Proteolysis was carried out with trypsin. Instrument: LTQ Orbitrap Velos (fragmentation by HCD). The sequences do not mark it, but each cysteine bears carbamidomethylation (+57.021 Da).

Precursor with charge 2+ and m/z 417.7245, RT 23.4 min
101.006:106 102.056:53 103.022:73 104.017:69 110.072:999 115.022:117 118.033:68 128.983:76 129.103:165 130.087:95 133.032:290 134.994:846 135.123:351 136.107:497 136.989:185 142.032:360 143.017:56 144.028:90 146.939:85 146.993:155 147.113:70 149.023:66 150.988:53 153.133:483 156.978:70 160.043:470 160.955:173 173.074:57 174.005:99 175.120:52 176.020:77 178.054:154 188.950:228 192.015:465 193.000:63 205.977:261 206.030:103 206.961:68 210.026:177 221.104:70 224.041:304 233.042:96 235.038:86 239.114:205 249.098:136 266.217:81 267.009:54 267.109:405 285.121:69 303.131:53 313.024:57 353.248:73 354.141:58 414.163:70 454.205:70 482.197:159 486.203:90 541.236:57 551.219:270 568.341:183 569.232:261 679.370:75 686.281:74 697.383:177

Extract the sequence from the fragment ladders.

Precursor at m/z 417.7245 and 2+, hence neutral mass 833.434 Da.

Beginning at water plus a proton (19.018), read the y ions from the C-terminus:
y1 153.133: +134.115 = K(+6.02)
y2 266.217: +113.084 = L/I
y3 353.248: +87.031 = S
y ion 568.341: +215.093 = a gap that fits N + T, or Q + S (order open)
y ion 697.383: +129.042 = E
Intact peptide (MH+) less the final y ion: 137.06 = H

We read the b series from the N-terminus, starting from a proton (1.007):
b2 267.109: +266.102 = a gap that fits E + H (order open)
b3 354.141: +87.032 = S
b ion 482.197: +128.056 = a gap that fits Q, or A + G (order open)
b ion 569.232: +87.035 = S
What remains between the final b ion and the whole peptide (MH+, less water)? 247.20 = a stretch that the mass alone does not identify

Partial sequence: HES[128.056]SLK(+6). Read L as L or I.

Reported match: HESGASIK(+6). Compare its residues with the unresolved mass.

Gap 128.056 -> GA (128.059)
Its calculated mass is 833.434 Da, and the precursor gives 833.434.

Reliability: confident
Peak annotations:
y1: 153.13
y2: 266.22
y3: 353.25
y6: 568.34
y7: 697.38
b2: 267.11
b3: 354.14
b5: 482.20
b6: 569.23
b6++: 285.12
y1-H2O: 135.12
y1-NH3: 136.11
y7-H2O: 679.37
b2-H2O: 249.10
b6-H2O: 551.22
a2: 239.11
a5: 454.21
a6: 541.24
int(SGAS): 303.13
Imm-E: 102.06
Imm-H: 110.07